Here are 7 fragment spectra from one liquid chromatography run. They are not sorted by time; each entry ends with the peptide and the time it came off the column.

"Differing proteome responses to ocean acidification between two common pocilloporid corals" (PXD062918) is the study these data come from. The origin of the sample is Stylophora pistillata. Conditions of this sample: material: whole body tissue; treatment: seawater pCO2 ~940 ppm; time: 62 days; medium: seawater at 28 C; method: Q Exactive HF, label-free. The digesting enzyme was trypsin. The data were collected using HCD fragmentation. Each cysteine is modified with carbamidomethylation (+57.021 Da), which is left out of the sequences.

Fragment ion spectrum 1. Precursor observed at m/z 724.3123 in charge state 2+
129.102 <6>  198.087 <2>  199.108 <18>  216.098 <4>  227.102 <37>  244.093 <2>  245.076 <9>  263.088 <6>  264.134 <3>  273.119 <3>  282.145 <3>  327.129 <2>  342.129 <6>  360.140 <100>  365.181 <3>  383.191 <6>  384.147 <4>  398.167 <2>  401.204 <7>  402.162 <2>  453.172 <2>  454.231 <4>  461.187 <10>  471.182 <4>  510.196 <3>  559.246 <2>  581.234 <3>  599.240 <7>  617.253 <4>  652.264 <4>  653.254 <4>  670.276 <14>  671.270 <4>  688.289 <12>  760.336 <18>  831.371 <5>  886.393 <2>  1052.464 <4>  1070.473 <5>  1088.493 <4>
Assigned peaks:
  263.088 y2
  360.140 y3
  461.187 y4
  760.336 y7
  831.371 y8
  402.162 b4
  617.253 b7
  688.289 b8
  886.393 b10
  1088.493 b12
  245.076 y2-18
  342.129 y3-18
  471.182 b5-18
  599.240 b7-18
  670.276 b8-18
  1070.473 b12-18
  198.087 int(SQ-18)
  199.108 int(PT)
  216.098 int(SQ)
  227.102 int(PE)
  273.119 int(GSQ)
  401.204 int(PTTT)
Candidate: EGSQSGAAPTTTPED
How sure: 0.99
Recorded at 15.9 min

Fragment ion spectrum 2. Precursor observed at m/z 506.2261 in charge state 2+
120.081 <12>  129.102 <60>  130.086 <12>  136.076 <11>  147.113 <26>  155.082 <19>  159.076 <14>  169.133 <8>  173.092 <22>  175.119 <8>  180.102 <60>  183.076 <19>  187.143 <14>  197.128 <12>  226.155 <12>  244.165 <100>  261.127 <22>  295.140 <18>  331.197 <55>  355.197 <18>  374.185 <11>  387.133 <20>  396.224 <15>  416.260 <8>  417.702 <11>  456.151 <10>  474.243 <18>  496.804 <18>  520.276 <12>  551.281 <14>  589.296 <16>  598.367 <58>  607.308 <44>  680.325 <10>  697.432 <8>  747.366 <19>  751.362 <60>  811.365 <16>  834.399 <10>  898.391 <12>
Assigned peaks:
  147.113 y1
  244.165 y2
  520.276 y4
  607.308 y5
  811.365 y7
  129.102 y1-18
  130.086 y1-17
  226.155 y2-18
  355.197 y3-18
  589.296 y5-18
  747.366 y7-64
  183.076 b2-18
  387.133 b4-18
  173.092 a2
  120.081 imm. F
Candidate: EAGM[+15.9949]SFEPK
How sure: 0.99
Recorded at 10.8 min

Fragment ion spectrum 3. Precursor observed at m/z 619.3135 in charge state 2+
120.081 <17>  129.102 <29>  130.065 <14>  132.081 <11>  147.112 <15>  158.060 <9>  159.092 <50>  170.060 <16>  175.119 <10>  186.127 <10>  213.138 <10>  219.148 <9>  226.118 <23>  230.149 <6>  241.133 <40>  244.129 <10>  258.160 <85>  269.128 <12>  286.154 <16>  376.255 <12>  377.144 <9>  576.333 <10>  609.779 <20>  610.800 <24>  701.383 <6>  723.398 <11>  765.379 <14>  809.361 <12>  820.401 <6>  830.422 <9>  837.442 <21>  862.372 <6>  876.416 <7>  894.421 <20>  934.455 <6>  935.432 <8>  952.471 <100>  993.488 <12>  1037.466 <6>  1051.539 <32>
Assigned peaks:
  147.112 y1
  376.255 y3
  576.333 y5
  723.398 y6
  837.442 y7
  952.471 y8
  1051.539 y9
  286.154 b2
  862.372 b7
  129.102 y1-18
  934.455 y8-18
  258.160 a2
  610.800 precursor-17^2
  230.149 int(TK)
  377.144 int(DNF)
  120.081 imm. F
  159.092 imm. W
Candidate: WVDNFAETKK
How sure: 0.99
Recorded at 18.4 min

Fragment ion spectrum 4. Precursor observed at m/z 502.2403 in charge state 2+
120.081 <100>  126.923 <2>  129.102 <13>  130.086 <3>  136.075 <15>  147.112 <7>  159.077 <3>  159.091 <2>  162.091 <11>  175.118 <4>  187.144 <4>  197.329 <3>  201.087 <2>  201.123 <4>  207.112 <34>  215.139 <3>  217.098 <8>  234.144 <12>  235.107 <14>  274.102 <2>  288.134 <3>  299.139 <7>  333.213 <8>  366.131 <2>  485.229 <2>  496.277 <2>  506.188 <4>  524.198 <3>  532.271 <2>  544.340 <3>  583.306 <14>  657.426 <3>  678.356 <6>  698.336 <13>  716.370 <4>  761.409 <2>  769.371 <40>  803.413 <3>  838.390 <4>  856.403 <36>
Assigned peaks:
  147.112 y1
  234.144 y2
  333.213 y3
  496.277 y4
  583.306 y5
  698.336 y6
  769.371 y7
  856.403 y8
  235.107 b2
  129.102 y1-18
  130.086 y1-17
  838.390 y8-18
  217.098 b2-18
  288.134 b3-18
  207.112 a2
  159.077 int(SA)
  274.102 int(SAD)
  366.131 int(DSY)
  120.081 imm. F
  136.075 imm. Y
Candidate: FSADSYVSK
How sure: 0.99
Recorded at 19.1 min

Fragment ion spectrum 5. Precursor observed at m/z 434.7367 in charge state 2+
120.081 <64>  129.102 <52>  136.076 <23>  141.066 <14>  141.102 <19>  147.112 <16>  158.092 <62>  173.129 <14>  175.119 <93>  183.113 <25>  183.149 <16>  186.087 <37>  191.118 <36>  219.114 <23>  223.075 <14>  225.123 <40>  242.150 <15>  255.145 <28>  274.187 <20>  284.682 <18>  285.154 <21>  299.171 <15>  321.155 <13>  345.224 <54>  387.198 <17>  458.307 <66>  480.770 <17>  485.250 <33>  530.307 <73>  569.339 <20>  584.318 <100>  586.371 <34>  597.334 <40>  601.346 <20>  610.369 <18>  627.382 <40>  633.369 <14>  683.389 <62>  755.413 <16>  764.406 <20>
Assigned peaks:
  175.119 y1
  485.250 y3
  584.318 y4
  683.389 y5
  186.087 b2
  285.154 b3
  321.155 y2-17
  158.092 a2
  120.081 imm. F
  136.076 imm. Y
Candidate: NAVVFYR
How sure: 0.95
Recorded at 23.3 min

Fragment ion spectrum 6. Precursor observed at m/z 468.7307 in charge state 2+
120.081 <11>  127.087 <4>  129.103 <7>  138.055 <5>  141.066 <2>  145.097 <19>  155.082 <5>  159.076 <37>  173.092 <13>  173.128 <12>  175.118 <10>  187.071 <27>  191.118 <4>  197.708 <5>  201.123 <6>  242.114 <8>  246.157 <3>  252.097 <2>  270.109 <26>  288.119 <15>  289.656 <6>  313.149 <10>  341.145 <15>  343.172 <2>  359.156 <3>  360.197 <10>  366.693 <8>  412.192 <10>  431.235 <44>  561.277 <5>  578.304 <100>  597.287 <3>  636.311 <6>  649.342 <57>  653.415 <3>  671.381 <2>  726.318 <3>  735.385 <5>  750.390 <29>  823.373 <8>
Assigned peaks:
  175.118 y1
  246.157 y2
  360.197 y3
  431.235 y4
  578.304 y5
  289.656 y5^2
  649.342 y6
  750.390 y7
  187.071 b2
  288.119 b3
  359.156 b4
  343.172 y3-17
  561.277 y5-17
  366.693 y7-18^2
  270.109 b3-18
  341.145 b4-18
  159.076 a2
  145.097 int(AT-28)
  155.082 int(AT-18)
  173.092 int(AT)
  120.081 imm. F
Candidate: DATAFANAR
How sure: 0.99
Recorded at 16.2 min

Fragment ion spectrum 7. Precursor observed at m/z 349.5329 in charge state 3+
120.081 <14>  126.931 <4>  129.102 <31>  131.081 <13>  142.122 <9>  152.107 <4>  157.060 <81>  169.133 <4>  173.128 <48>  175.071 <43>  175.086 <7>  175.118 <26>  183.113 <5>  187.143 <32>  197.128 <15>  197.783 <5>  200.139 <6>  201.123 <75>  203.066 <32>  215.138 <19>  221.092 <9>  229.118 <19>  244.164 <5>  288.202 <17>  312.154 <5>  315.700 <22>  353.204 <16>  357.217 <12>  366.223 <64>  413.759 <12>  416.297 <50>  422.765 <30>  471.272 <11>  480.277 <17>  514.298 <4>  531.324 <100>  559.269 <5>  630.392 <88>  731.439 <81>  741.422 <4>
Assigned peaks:
  175.118 y1
  288.202 y2
  416.297 y3
  531.324 y4
  630.392 y5
  315.700 y5^2
  731.439 y6
  366.223 y6^2
  422.765 y7^2
  480.277 y8^2
  203.066 b2
  200.139 y3-17^2
  514.298 y4-17
  357.217 y6-18^2
  413.759 y7-18^2
  471.272 y8-18^2
  175.071 a2
  173.128 int(TV-28)
  183.113 int(TV-18)
  187.143 int(LT-28)
  197.128 int(LT-18)
  201.123 int(TV)
  215.138 int(LT)
  229.118 int(DL)
Candidate: SDLTVDKLR
How sure: 0.99
Recorded at 17.1 min